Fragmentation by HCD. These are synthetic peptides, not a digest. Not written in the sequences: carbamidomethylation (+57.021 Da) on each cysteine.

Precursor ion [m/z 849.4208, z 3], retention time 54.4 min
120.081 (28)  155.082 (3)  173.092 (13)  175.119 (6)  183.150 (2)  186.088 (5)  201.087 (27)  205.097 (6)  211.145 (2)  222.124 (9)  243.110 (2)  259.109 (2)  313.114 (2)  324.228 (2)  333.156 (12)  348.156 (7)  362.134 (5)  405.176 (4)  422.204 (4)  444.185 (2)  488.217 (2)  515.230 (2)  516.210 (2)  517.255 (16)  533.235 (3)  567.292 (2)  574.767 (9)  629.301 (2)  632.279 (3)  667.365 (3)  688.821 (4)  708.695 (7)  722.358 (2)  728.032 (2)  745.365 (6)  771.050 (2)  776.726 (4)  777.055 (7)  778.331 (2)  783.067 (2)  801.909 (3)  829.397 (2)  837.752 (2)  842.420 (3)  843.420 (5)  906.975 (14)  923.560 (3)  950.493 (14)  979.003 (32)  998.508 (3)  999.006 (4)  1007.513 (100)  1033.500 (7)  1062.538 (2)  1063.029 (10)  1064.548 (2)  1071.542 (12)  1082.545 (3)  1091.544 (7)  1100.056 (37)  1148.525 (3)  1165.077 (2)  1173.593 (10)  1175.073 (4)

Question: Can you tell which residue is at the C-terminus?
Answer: Arginine, symbol R.

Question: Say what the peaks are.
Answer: 1007.513 -> y18^2+, 1100.056 -> y20^2+, 979.003 -> y17^2+, 120.081 -> imm F, 201.087 -> b2, 517.255 -> y8^2+, 906.975 -> y15^2+, 950.493 -> y16^2+, 173.092 -> a2, 333.156 -> FGQ internal, 1071.542 -> y19^2+, 1063.029 -> y19-17^2+, 1173.593 -> y21^2+, 574.767 -> y9^2+, 1091.544 -> y20-17^2+, 1033.500 -> y8, 348.156 -> b3, 205.097 -> FG internal, 175.119 -> y1, 745.365 -> y12^2+, 843.420 -> prec-18^3+, 186.088 -> GQ internal, 405.176 -> b4, 688.821 -> y11^2+, 999.006 -> y18-17^2+, 533.235 -> b5, 667.365 -> PILLDD internal, 632.279 -> y10^2+, 801.909 -> y13^2+, 998.508 -> y18-18^2+, 1148.525 -> y9, 516.210 -> b5-17, 211.145 -> LP internal, 444.185 -> AGWE internal, 1062.538 -> y19-18^2+, 324.228 -> LPI internal, 1165.077 -> y21-17^2+, 183.150 -> LP-28 internal, 778.331 -> y6, 243.110 -> GQG internal, 515.230 -> b5-18

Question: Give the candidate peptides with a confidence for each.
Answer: AEFGQGGSLPILLDDVRCAGWER 99%

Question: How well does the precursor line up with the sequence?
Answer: The theoretical value, m/z 849.4201, yields a relative error of +0.9 ppm.

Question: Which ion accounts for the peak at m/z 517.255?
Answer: That peak, m/z 517.255, is y8^2+: the last 8 residues (VRCAGWER), charge 2+.

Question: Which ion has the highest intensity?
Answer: Assignment for m/z 1007.513: y18^2+, i.e. the last 18 residues (GGSLPILLDDVRCAGWER), charge 2+.

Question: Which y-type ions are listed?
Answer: y1, y6, y8, y9, y10, y11, y12, y13, y15, y16, y17, y18, y19, y20 and y21.